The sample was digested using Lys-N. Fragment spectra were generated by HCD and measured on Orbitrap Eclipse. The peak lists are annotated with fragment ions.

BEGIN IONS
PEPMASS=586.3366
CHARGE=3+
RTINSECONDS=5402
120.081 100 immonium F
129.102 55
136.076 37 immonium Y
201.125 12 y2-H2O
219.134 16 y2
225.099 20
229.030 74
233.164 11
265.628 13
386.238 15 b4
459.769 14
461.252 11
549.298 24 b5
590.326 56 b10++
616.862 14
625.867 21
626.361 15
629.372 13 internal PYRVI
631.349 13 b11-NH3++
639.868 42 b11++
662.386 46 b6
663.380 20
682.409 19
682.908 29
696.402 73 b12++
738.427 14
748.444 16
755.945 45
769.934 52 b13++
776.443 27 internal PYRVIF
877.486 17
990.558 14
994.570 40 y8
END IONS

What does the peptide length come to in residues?
It contains 15 residues.

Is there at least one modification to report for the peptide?
No.

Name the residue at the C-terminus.
S = serine.

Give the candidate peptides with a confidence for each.
KGTVYLTPYRVIFLS
Conf.: almost certain

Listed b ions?
b4, b5, b6, b10, b11, b12 and b13.

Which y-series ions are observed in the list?
y2 and y8.